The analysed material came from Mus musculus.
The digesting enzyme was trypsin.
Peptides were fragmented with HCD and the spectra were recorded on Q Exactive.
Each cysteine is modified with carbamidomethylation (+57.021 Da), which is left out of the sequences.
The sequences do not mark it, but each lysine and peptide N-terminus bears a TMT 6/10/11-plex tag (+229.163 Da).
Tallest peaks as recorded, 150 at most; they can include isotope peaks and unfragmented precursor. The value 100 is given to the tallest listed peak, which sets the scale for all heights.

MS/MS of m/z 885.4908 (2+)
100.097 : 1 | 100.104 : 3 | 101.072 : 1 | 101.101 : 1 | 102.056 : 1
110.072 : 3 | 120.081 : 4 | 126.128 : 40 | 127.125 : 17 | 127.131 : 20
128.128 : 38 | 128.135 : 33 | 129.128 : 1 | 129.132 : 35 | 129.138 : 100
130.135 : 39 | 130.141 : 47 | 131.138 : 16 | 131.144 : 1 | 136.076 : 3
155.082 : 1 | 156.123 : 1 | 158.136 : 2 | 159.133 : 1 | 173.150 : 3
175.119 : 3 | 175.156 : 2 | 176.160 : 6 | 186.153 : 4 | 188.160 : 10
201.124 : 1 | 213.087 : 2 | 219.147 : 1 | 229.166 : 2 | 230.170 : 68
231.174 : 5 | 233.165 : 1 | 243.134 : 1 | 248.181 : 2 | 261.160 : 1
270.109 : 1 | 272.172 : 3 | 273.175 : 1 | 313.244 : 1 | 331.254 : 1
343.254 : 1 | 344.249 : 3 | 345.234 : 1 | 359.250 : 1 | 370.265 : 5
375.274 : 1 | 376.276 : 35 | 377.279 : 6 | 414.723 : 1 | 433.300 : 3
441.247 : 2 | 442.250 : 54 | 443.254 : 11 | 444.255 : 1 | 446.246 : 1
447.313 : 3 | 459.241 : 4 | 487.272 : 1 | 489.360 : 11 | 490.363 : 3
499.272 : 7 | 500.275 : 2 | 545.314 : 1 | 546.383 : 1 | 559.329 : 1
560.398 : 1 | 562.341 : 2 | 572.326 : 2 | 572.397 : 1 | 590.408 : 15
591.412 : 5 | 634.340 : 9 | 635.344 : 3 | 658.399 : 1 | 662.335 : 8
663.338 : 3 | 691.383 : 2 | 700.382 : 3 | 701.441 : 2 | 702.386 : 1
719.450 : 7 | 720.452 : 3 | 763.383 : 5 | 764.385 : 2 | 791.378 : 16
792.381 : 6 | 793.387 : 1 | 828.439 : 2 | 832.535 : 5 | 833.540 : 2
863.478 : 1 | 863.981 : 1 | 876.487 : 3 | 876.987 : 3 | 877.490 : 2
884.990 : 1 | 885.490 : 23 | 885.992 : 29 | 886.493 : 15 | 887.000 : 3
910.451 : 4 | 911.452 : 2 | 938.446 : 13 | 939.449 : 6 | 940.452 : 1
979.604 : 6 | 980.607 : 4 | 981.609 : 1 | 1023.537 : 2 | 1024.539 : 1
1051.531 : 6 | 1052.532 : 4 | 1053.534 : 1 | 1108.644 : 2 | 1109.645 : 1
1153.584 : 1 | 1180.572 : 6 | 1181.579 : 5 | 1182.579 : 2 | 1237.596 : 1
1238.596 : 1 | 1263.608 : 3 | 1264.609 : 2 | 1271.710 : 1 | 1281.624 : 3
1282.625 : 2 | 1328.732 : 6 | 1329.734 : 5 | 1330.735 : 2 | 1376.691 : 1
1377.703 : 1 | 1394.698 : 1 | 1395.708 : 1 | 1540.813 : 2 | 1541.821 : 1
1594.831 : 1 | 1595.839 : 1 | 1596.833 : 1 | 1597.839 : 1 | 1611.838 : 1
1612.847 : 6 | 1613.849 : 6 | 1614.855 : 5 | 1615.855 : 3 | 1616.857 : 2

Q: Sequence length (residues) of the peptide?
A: Residues: 11.

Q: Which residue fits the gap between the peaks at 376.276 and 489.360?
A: The separation is 113.084, consistent with leucine or isoleucine (L/I) at residue mass 113.084.

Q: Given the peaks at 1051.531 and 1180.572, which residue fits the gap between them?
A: The separation is 129.041, consistent with glutamate (E) at residue mass 129.043.

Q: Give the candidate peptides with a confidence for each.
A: PDGYEFLETLK
Estimated probability: 99%

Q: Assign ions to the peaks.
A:
376.276,y1
489.360,y2
590.408,y3
719.450,y4
832.535,y5
979.604,y6
1108.644,y7
1271.710,y8
1328.732,y9
442.250,b2
499.272,b3
662.335,b4
791.378,b5
938.446,b6
1051.531,b7
1180.572,b8
1281.624,b9
1394.698,b10
359.250,y1-NH3
572.397,y3-H2O
701.441,y4-H2O
1263.608,b9-H2O
1376.691,b10-H2O
634.340,a4
763.383,a5
910.451,a6
1023.537,a7
876.487,parent-H2O^2+
885.490,parent^2+
233.165,FL-CO internal
243.134,LE internal
261.160,FL internal
102.056,E immonium
120.081,F immonium
136.076,Y immonium
230.170,whole tag
126.128,reporter ion
127.125,reporter ion
127.131,reporter ion
128.128,reporter ion
128.135,reporter ion
129.128,reporter ion
129.132,reporter ion
129.138,reporter ion
130.135,reporter ion
130.141,reporter ion
131.138,reporter ion
131.144,reporter ion
231.174,whole tag iso1
377.279,y1 iso1
443.254,b2 iso1
444.255,b2 iso2
490.363,y2 iso1
500.275,b3 iso1
591.412,y3 iso1
635.344,a4 iso1
663.338,b4 iso1
720.452,y4 iso1
764.385,a5 iso1
792.381,b5 iso1
793.387,b5 iso2
833.540,y5 iso1
876.987,parent-H2O^2+ iso1
877.490,parent-H2O^2+ iso2
885.992,parent^2+ iso1
886.493,parent^2+ iso2
887.000,parent^2+ iso3
911.452,a6 iso1
939.449,b6 iso1
940.452,b6 iso2
980.607,y6 iso1
981.609,y6 iso2
1024.539,a7 iso1
1052.532,b7 iso1
1053.534,b7 iso2
1109.645,y7 iso1
1181.579,b8 iso1
1182.579,b8 iso2
1264.609,b9-H2O iso1
1282.625,b9 iso1
1329.734,y9 iso1
1330.735,y9 iso2
1377.703,b10-H2O iso1
1395.708,b10 iso1

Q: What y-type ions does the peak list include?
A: y1, y2, y3, y4, y5, y6, y7, y8 and y9.

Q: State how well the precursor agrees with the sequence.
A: The deviation from the calculated m/z of 885.4899 is +1.0 ppm.

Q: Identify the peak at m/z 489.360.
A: m/z 489.360, ion y2, the last 2 residues (LK), charge 1+.